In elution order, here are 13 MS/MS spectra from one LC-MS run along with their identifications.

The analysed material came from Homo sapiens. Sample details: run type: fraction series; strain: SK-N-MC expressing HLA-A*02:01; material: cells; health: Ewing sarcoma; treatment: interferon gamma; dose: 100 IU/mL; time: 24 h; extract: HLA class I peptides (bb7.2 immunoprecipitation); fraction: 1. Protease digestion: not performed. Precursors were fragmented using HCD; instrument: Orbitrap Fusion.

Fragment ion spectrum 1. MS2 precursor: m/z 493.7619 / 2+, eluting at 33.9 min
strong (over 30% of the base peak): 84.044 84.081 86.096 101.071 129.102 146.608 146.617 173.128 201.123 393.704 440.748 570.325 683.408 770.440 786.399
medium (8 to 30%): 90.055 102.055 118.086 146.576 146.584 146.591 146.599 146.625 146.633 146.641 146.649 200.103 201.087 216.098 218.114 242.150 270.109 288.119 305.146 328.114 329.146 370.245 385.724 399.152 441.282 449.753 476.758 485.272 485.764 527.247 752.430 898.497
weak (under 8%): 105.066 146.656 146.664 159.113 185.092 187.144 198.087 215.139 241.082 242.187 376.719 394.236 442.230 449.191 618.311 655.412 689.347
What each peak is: {"immonium Q-NH3": 84.044, "immonium K-NH3": 84.081, "immonium L/I": 86.096, "immonium Q": 101.071, "a2": 173.128, "b2": 201.123, "y2-H2O": 242.150, "internal-PDD": 328.114, "y7^2": 393.704, "internal-PDDA": 399.152, "internal-PDDAK": 527.247, "y6": 689.347, "y7": 786.399}
Candidate: TVPDDAKQL
Assignment confidence: probable
Theoretical neutral mass: 985.5080 Da
Error: +1.2 ppm
Matched intensity: 35%
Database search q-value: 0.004
Measured neutral mass: 985.509 Da
Probably co-isolated: KLQAEISQA, 2+, precursor 494.28. Ions: y1 90.055, y2 218.114, b2 242.187, y3 305.146, b3 370.245, b4 441.282, b5 570.325, y6 618.311, b6 683.408, b7 770.440, b8 898.497

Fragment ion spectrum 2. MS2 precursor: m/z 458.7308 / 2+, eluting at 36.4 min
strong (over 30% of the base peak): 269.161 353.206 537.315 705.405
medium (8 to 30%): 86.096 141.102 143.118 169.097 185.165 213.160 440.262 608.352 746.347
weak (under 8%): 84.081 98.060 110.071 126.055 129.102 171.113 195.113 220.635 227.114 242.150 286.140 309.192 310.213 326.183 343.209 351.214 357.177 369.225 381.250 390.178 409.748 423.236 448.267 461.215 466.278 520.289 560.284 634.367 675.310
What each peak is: {"immonium H": 110.071, "a2": 143.118, "b2": 171.113, "y2": 227.114, "b3": 242.150, "b4": 357.177, "y3": 390.178, "y4": 461.215, "y5": 560.284, "y6": 675.310, "y7": 746.347}
Candidate: AVADVAYHA
Assignment confidence: probable
Theoretical neutral mass: 915.4450 Da
Error: +2.2 ppm
Matched intensity: 12%
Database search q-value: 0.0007
Measured neutral mass: 915.447 Da

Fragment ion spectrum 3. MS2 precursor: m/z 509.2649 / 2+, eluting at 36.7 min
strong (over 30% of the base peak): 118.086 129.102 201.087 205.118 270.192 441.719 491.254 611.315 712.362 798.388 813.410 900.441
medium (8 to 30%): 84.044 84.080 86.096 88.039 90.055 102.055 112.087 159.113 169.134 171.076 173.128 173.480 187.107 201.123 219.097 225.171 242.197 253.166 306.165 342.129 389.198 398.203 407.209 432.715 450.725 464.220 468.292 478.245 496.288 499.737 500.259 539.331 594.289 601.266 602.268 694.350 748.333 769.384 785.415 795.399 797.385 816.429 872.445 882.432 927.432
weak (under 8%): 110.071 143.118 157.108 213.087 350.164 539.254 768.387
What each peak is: {"immonium E-H2O": 84.044, "immonium L/I": 86.096, "immonium D": 88.039, "immonium E": 102.055, "immonium R-NH3": 112.087, "y1": 118.086, "y2-H2O": 187.107, "y2": 205.118, "a2": 242.197, "b2-NH3": 253.166, "b2": 270.192, "y3": 306.165, "internal-PED": 342.129, "y4-H2O": 389.198, "b7-H2O^2": 398.203, "y4": 407.209, "b8-H2O^2": 441.719, "b8^2": 450.725, "a4": 468.292, "b4": 496.288, "parent-H2O^2": 500.259, "b5-NH3": 594.289, "b5": 611.315, "b6-H2O": 694.350, "b6": 712.362, "y7": 748.333, "a7": 785.415, "b7-H2O": 795.399, "b7": 813.410, "a8": 872.445, "b8-H2O": 882.432, "b8": 900.441}
Candidate: RLPEDTTSV
Assignment confidence: secure
Theoretical neutral mass: 1016.5138 Da
Error: +1.4 ppm
Matched intensity: 63%
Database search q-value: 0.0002
Measured neutral mass: 1016.515 Da

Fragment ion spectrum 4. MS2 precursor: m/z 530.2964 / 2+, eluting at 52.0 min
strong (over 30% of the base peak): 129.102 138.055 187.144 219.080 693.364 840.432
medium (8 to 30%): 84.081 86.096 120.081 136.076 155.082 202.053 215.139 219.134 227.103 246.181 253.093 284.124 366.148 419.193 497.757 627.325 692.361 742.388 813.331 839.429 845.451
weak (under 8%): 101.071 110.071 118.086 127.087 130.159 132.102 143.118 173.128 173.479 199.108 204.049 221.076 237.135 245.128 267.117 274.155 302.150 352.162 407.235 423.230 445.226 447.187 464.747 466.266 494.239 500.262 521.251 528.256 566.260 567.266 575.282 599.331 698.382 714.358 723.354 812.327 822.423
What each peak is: {"immonium K-NH3": 84.081, "immonium L/I": 86.096, "immonium H": 110.071, "immonium F": 120.081, "y1": 132.102, "a2": 187.144, "b2": 215.139, "y2": 219.134, "y7^2": 423.230, "b8^2": 464.747, "y6": 698.382, "b6": 742.388, "y7": 845.451}
Candidate: TIFKDHVSL
Assignment confidence: probable
Theoretical neutral mass: 1058.5760 Da
Error: +2.1 ppm
Matched intensity: 22%
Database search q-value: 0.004
Measured neutral mass: 1058.578 Da
Probably co-isolated: AM[+15.9949]FPEGYKV, 2+, precursor 529.26. Ions: y1 118.086, b2 219.080, y2 246.181, b3 366.148, y4 466.266, y6 692.361, b7 812.327, y7 839.429

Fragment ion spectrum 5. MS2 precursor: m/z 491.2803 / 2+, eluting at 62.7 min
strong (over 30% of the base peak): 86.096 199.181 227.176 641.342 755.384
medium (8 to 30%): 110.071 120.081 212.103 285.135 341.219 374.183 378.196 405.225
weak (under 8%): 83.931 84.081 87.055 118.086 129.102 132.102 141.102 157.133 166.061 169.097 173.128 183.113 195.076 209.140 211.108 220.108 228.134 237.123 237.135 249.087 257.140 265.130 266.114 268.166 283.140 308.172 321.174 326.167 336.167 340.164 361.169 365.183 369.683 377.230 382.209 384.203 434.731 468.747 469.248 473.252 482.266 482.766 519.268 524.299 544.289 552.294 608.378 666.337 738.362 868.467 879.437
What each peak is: {"immonium L/I": 86.096, "immonium N": 87.055, "immonium H": 110.071, "immonium F": 120.081, "internal-PA-CO": 141.102, "internal-PA": 169.097, "a2": 199.181, "internal-VH-CO": 209.140, "internal-NP": 212.103, "b2": 227.176, "internal-LN": 228.134, "y2": 237.123, "internal-VH": 237.135, "internal-HF-CO": 257.140, "internal-PAV": 268.166, "internal-NPA": 283.140, "internal-HF": 285.135, "internal-AVH": 308.172, "y6^2": 321.174, "b3": 341.219, "y7-NH3^2": 369.683, "y3": 374.183, "y7^2": 378.196, "internal-NPAV": 382.209, "internal-VHF": 384.203, "internal-PAVH": 405.225, "y4": 473.252, "parent-NH3^2": 482.766, "y5": 544.289, "internal-PAVHF": 552.294, "b6": 608.378, "y6": 641.342, "y7-NH3": 738.362, "y7": 755.384, "y8": 868.467}
Candidate: LLNPAVHFA
Assignment confidence: secure
Theoretical neutral mass: 980.5444 Da
Error: +1.7 ppm
Matched intensity: 86%
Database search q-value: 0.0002
Measured neutral mass: 980.546 Da

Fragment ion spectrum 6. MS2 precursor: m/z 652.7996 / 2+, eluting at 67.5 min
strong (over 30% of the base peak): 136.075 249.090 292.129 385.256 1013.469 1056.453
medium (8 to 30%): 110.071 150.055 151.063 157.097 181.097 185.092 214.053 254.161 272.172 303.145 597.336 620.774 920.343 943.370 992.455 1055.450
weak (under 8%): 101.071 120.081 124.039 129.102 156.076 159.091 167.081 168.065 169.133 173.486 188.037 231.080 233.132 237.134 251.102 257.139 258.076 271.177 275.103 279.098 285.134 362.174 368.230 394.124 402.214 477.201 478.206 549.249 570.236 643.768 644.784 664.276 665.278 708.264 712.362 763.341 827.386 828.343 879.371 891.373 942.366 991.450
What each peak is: {"immonium Q": 101.071, "immonium Y": 136.075, "immonium W": 159.091, "y2-NH3": 271.177, "b2-NH3": 275.103, "b2": 292.129, "y3-NH3": 368.230, "y3": 385.256, "b3": 478.206, "y5": 597.336, "b5": 708.264, "y6": 712.362, "y7": 827.386, "b7": 920.343, "y8": 1013.469}
Candidate: YQWDDPDPRL
Assignment confidence: secure
Theoretical neutral mass: 1303.5833 Da
Error: +1.0 ppm
Matched intensity: 40%
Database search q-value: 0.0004
Measured neutral mass: 1303.585 Da

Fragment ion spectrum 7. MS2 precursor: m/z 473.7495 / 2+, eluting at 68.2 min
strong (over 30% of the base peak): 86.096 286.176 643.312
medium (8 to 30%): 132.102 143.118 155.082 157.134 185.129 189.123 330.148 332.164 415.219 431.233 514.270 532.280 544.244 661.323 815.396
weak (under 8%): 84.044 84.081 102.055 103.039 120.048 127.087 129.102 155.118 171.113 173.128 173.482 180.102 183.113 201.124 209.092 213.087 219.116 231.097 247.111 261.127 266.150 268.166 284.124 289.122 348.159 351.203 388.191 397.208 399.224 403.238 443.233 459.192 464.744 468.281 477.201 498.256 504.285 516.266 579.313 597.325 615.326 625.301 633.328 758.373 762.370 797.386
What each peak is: {"immonium E-H2O": 84.044, "immonium L/I": 86.096, "immonium E": 102.055, "internal-PG-CO": 127.087, "y1": 132.102, "internal-PG": 155.082, "a2": 157.134, "y2-H2O": 171.113, "internal-VT-CO": 173.128, "internal-VT-H2O": 183.113, "b2": 185.129, "y2": 189.123, "internal-VT": 201.124, "internal-TE-H2O": 213.087, "internal-M[+15.9949]V-CO": 219.116, "internal-TE": 231.097, "internal-M[+15.9949]V": 247.111, "internal-LM[+15.9949]": 261.127, "y3-H2O": 268.166, "internal-EPG": 284.124, "y3": 286.176, "internal-M[+15.9949]VT-H2O": 330.148, "b3": 332.164, "internal-M[+15.9949]VT": 348.159, "y4-H2O": 397.208, "a4": 403.238, "y4": 415.219, "b4": 431.233, "parent-H2O^2": 464.744, "b5-CH4SO": 468.281, "internal-M[+15.9949]VTE": 477.201, "y5-H2O": 498.256, "a5": 504.285, "b5-H2O": 514.270, "y5": 516.266, "b5": 532.280, "y6-H2O": 597.325, "a6": 633.328, "b6-H2O": 643.312, "b6": 661.323, "b7": 758.373, "y7": 762.370, "b8-H2O": 797.386, "b8": 815.396}
Candidate: ALM[+15.9949]VTEPGL
Assignment confidence: secure
Theoretical neutral mass: 945.4841 Da
Error: +0.3 ppm
Matched intensity: 88%
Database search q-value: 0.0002
Measured neutral mass: 945.484 Da

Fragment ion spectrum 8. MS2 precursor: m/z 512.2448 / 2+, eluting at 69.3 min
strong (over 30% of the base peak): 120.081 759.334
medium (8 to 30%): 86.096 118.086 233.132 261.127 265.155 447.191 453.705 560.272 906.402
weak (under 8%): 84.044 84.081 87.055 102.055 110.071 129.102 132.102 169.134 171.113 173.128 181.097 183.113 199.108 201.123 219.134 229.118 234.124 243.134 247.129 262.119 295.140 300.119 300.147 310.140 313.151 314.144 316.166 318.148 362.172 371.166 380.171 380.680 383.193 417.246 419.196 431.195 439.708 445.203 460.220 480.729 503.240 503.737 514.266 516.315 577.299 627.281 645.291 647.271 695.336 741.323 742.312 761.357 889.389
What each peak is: {"immonium E-H2O": 84.044, "immonium L/I": 86.096, "immonium N": 87.055, "immonium E": 102.055, "y1": 118.086, "immonium F": 120.081, "internal-IG": 171.113, "internal-PT-H2O": 181.097, "internal-PT": 199.108, "a2": 233.132, "internal-NF-CO": 234.124, "b2": 261.127, "internal-NF": 262.119, "y2": 265.155, "internal-PTN-H2O": 295.140, "internal-PTN": 313.151, "b3": 318.148, "y3-NH3": 362.172, "b4-CH4SO": 383.193, "a4": 419.196, "b4": 447.191, "internal-PTNF": 460.220, "parent-H2O^2": 503.240, "parent-H2O^2+i": 503.737, "y5-NH3": 560.272, "y5": 577.299, "b6-H2O": 627.281, "b6": 645.291, "b7-CH4SO": 695.336, "b7-H2O": 741.323, "b7-NH3": 742.312, "b7": 759.334, "b8": 906.402}
Candidate: M[+15.9949]IGEPTNFV
Assignment confidence: secure
Theoretical neutral mass: 1022.4743 Da
Error: +0.7 ppm
Matched intensity: 78%
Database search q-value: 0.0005
Measured neutral mass: 1022.475 Da

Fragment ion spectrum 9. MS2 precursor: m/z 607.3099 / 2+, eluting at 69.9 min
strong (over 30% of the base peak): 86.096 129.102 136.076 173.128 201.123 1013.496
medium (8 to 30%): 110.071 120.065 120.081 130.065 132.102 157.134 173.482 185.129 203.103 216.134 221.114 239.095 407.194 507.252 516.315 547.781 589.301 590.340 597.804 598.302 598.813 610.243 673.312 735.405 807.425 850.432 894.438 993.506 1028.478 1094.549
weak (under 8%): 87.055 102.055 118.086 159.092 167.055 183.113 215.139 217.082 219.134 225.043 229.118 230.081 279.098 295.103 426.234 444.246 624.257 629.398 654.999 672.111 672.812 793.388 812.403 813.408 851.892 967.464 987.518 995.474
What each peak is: {"immonium L/I": 86.096, "y1-H2O": 102.055, "y1": 120.065, "immonium Y": 136.076, "immonium W": 159.092, "a2": 173.128, "b2-H2O": 183.113, "b2": 201.123, "y2-H2O": 203.103, "internal-SK": 216.134, "y2": 221.114, "internal-YD": 279.098, "y3": 407.194, "internal-DSKI": 444.246, "y8^2": 507.252, "b9^2": 547.781, "parent-H2O^2": 598.302, "y6": 735.405, "b7": 807.425, "y7": 850.432, "b8": 993.506, "y8": 1013.496, "b9": 1094.549}
Candidate: SLYDSKIWTT
Assignment confidence: secure
Theoretical neutral mass: 1212.6027 Da
Error: +2.1 ppm
Matched intensity: 56%
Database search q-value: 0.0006
Measured neutral mass: 1212.605 Da

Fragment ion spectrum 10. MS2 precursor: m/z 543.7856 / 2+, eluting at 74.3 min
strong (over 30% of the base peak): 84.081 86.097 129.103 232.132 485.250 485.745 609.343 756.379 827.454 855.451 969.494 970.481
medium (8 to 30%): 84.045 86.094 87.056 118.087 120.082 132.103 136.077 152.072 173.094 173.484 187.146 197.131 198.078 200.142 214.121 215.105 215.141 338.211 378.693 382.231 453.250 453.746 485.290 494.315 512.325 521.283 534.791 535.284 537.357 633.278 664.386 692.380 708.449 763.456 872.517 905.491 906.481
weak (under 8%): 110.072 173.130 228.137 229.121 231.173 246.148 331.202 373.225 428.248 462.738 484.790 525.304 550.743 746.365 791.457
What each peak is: {"a1": 84.045, "immonium L/I": 86.097, "immonium N": 87.056, "y1": 118.087, "a2": 197.131, "y2-H2O": 214.121, "y2-NH3": 215.105, "y2": 232.132, "y3": 331.202, "b3": 338.211, "b6^2": 378.693, "b8^2": 485.250, "b4": 494.315, "b5": 609.343, "b6-CH4SO": 692.380, "b6": 756.379, "a7": 827.454, "b7": 855.451, "b8-CH4SO": 905.491, "b8": 969.494}
Candidate: [-17.0265]-QLIRDM[+15.9949]VNV
Assignment confidence: secure
Theoretical neutral mass: 1085.5539 Da
Error: +2.5 ppm
Matched intensity: 51%
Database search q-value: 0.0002
Measured neutral mass: 1085.557 Da

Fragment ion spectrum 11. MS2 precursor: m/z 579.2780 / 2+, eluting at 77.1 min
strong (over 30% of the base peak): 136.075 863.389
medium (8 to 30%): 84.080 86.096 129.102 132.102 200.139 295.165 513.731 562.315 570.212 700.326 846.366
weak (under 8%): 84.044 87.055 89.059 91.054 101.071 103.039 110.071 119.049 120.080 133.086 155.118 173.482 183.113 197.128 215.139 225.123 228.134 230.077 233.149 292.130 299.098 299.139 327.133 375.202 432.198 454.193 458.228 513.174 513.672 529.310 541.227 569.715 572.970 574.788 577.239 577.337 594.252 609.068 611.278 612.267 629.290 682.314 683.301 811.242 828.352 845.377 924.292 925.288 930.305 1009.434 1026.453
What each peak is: {"immonium Q-NH3": 84.044, "immonium L/I": 86.096, "immonium N": 87.055, "a1": 101.071, "y1": 132.102, "immonium Y": 136.075, "internal-LN-CO": 200.139, "b2-NH3": 225.123, "internal-LN": 228.134, "internal-ND": 230.077, "y2": 295.165, "internal-YY-CO": 299.139, "internal-YY": 327.133, "b4-NH3": 454.193, "y3": 458.228, "b5-NH3": 541.227, "b6-H2O": 611.278, "b6-NH3": 612.267, "b6": 629.290, "b7-H2O": 682.314, "b7-NH3": 683.301, "b7": 700.326, "b8-H2O": 845.377, "b8-NH3": 846.366, "b8": 863.389, "b9-NH3": 1009.434, "b9": 1026.453}
Candidate: QLNDSAAYYL
Assignment confidence: probable
Theoretical neutral mass: 1156.5401 Da
Error: +1.2 ppm
Matched intensity: 63%
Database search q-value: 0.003
Measured neutral mass: 1156.541 Da

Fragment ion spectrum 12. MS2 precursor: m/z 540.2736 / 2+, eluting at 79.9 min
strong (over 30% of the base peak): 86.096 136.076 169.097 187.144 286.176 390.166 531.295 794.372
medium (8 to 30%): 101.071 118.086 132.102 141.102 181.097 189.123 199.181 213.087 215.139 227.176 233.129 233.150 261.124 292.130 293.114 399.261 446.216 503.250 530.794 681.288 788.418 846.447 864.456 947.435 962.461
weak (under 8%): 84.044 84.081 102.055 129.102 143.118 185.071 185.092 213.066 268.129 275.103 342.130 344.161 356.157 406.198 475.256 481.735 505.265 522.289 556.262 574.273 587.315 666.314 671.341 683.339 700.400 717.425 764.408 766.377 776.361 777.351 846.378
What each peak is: {"immonium E-H2O": 84.044, "immonium L/I": 86.096, "immonium Q": 101.071, "immonium E": 102.055, "y1": 118.086, "immonium Y": 136.076, "y2": 189.123, "b2-NH3": 275.103, "y3": 286.176, "b2": 292.130, "internal-PYE": 390.166, "y4": 399.261, "internal-YEI": 406.198, "internal-PYEI": 503.250, "internal-PYEIPA": 671.341, "b5": 681.288, "a6": 766.377, "b6-H2O": 776.361, "b6-NH3": 777.351, "y7": 788.418, "b6": 794.372, "b8": 962.461}
Candidate: YQPYEIPAV
Assignment confidence: secure
Theoretical neutral mass: 1078.5335 Da
Error: -0.8 ppm
Matched intensity: 50%
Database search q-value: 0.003
Measured neutral mass: 1078.533 Da

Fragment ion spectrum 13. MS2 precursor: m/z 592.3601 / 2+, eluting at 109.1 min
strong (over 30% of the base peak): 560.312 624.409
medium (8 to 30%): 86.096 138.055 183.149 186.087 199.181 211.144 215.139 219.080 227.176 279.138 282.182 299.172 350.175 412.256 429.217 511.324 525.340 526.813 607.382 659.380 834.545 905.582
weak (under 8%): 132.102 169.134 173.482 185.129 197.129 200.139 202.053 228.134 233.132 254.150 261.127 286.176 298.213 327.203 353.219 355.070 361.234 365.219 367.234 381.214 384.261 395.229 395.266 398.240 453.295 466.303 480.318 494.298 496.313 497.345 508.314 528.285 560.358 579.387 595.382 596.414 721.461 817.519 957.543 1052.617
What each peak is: {"immonium L/I": 86.096, "y1": 132.102, "internal-VP-CO": 169.134, "internal-PI-CO": 183.149, "internal-LA": 185.129, "internal-AN": 186.087, "internal-VP": 197.129, "a2": 199.181, "internal-NI-CO": 200.139, "internal-PI": 211.144, "y2-CH4SO": 215.139, "internal-AM[+15.9949]": 219.080, "b2": 227.176, "internal-NI": 228.134, "y2-H2O": 261.127, "y2": 279.138, "internal-PIA": 282.182, "y3-CH4SO": 286.176, "b3": 298.213, "internal-LAN": 299.172, "internal-NIV": 327.203, "y3": 350.175, "a4": 384.261, "b4-NH3": 395.229, "internal-ANIV": 398.240, "b4": 412.256, "internal-PIAM[+15.9949]": 429.217, "y5-CH4SO": 496.313, "a5": 497.345, "b5-NH3": 508.314, "b5": 525.340, "y5": 560.312, "parent-CH4SO^2": 560.358, "y6-CH4SO": 595.382, "a6": 596.414, "b6-NH3": 607.382, "b6": 624.409, "y6": 659.380, "b7": 721.461, "b8-NH3": 817.519, "b8": 834.545, "b9": 905.582, "y9": 957.543, "b10": 1052.617}
Candidate: LLANIVPIAM[+15.9949]L
Assignment confidence: secure
Theoretical neutral mass: 1182.7046 Da
Error: +0.9 ppm
Matched intensity: 83%
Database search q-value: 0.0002
Measured neutral mass: 1182.706 Da